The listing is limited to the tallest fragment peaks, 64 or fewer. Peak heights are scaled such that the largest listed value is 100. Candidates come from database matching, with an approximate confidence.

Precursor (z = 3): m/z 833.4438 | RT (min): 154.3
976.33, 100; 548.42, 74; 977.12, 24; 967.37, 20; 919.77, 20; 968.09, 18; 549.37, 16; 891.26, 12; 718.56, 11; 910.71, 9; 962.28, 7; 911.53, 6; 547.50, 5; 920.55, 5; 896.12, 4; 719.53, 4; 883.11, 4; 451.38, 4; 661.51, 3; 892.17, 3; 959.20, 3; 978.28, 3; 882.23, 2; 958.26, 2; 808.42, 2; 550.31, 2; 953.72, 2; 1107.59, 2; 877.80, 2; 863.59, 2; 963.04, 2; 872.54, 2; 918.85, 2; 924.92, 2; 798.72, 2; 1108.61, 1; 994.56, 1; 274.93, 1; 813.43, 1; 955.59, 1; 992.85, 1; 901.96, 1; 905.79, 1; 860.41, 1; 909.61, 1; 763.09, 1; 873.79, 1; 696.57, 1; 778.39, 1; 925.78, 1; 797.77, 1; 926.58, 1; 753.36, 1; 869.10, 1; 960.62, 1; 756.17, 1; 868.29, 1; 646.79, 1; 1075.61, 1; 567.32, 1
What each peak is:
451.38  y1 +K(tmtpro)
548.42  y2 +P
661.51  y3 +L
718.56  y4 +G
808.42  b7
891.26  b15 2+
919.77  b16 2+ +G
976.33  b17 2+ +L
549.37  y2 isotope
719.53  y4 isotope
First choice: HTDNVIQWLNAMDEIGLPK(tmtpro)
Match confidence: high
Molecular formula: C105[13C]7H177N27[15N]2O33S; Monoisotopic mass: 2497.2960 Da; Share of listed intensity explained: 60%; Cleavages seen: 5 of 18; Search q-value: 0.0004; Source protein: Ras GTPase-activating-like protein IQGAP1 (IQGAP1, P46940); Species: Homo sapiens

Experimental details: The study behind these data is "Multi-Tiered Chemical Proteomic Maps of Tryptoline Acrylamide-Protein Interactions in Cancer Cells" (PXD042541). Sample origin: Homo sapiens. Conditions of this sample: strain: Ramos; material: cells. Proteins were subjected to digestion with trypsin. Peptide fragmentation: CID. The fragment scans are low resolution (about ±0.5 m/z).